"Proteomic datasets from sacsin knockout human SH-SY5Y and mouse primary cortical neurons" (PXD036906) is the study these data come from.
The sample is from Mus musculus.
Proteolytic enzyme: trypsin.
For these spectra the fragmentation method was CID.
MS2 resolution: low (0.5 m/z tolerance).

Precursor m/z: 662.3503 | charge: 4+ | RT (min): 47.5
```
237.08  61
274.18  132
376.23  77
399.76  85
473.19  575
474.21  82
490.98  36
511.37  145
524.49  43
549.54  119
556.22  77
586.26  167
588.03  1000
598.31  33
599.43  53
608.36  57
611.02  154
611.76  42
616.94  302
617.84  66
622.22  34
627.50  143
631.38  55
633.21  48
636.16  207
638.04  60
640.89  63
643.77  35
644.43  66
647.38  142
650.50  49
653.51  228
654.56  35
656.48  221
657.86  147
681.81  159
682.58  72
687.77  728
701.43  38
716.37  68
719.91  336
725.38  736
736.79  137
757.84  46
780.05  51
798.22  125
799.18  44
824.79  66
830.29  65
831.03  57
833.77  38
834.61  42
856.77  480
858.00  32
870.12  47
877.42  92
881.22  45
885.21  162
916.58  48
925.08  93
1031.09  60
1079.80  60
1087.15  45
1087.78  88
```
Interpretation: (tmt)-NEC(cam)FLSH(cam)K(tmt)DDSPDLPK(tmt) [85%] / something else [15%]
Precursor mass error: -0.3 ppm; Matched intensity: 55%; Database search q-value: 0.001; Species: Bos taurus; Precursor neutral mass: 2645.372 Da; Order not shown by the fragments: N1-C3, F4-L5, L14-P15
Peak labels:
m/z 588.03: b10^3+ or b7^2+
m/z 725.38: y14^3+ or b14^3+
m/z 687.77: b13^3+
m/z 473.19: y2 or b2
m/z 616.94: b11^3+
m/z 586.26: y3
m/z 885.21: y6
m/z 657.86: p-H2O^4+
m/z 511.37: b8^3+
m/z 736.79: y9^2+
m/z 798.22: y5
m/z 925.08: b11^2+ or y12-H2O^2+
m/z 877.42: y11^2+
m/z 1087.78: y14^2+ or b14^2+
m/z 399.76: y5^2+
m/z 376.23: y1
m/z 1031.09: b13^2+
m/z 633.21: b3
m/z 881.22: b10^2+
m/z 799.18: y5 isotope
m/z 701.43: y4
m/z 833.77: y10^2+